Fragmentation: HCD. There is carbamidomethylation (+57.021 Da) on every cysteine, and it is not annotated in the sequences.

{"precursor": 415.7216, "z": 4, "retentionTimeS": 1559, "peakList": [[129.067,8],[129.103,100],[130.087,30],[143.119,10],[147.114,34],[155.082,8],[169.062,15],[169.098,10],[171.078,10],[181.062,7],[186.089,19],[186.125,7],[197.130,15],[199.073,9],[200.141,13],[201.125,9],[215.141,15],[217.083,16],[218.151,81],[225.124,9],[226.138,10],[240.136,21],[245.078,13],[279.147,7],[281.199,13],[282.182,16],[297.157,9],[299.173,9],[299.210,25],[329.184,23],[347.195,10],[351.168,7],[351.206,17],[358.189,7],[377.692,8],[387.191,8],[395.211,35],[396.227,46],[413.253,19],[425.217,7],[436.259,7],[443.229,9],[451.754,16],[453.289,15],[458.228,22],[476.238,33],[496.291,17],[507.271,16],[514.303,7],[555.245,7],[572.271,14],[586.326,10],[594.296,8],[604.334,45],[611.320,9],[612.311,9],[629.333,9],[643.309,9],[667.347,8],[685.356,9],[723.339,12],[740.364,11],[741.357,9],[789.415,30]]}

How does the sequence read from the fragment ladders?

A precursor at m/z 415.7216 with charge 4+ means a neutral mass of 1658.857 Da.

y ladder from the C-terminus, baseline water + proton = 19.018:
y1 147.114: +128.096 = K
y2 218.151: +71.037 = A
y3 347.195: +129.044 = E
y4 476.238: +129.043 = E
y5 604.334: +128.096 = K
y7 789.415: +185.081 = a gap that fits A + N, or G + Q (order open)
Mass difference, last y ion to MH+: 870.45 = residues left unassigned

b fragments, read from the N-terminus, starting with one proton (1.007):
b2 186.125: +185.118 = a gap that fits G + K (order open)
b3 299.210: +113.085 = L/I
b4 413.253: +114.043 = N
b5 514.303: +101.050 = T
b6 629.333: +115.030 = D

Given the precursor mass, the b ion at 629.333 and the y ion at 789.415 break bonds that are 242.12 apart: a gap that fits E + L/I, or K + N (order open)

Reading, N- to C-terminus: [gap 185.118]LNTD[gap 242.12][gap 185.081]KEEAK (unresolved stretches are given as masses). L is written for L/I.

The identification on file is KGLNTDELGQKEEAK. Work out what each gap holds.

- KG: calculated 185.116, observed 185.118
- EL: calculated 242.127, observed 242.12
- GQ: calculated 185.080, observed 185.081
Peptide mass: 1658.848 Da (calculated).

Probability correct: 99%
Ions assigned: 129.103 y1-H2O | 130.087 y1-NH3 | 147.114 y1 | 169.098 b2-NH3 | 186.089 int. GQ | 186.125 b2 | 199.073 int. TD-H2O | 200.141 y2-H2O | 201.125 y2-NH3 | 217.083 int. TD | 218.151 y2 | 245.078 int. DE | 281.199 b3-H2O | 282.182 b3-NH3 | 299.173 int. LGQ | 299.210 b3 | 329.184 y3-H2O | 347.195 y3 | 358.189 y6-NH3++ | 387.191 int. KEE | 395.211 y7++ | 396.227 b4-NH3 | 413.253 b4 | 443.229 int. GQKE | 451.754 y8++ | 458.228 y4-H2O | 476.238 y4 | 496.291 b5-H2O | 507.271 y9-H2O++ | 514.303 b5 | 586.326 y5-H2O | 604.334 y5 | 611.320 b6-H2O | 629.333 b6 | 740.364 b7-H2O | 789.415 y7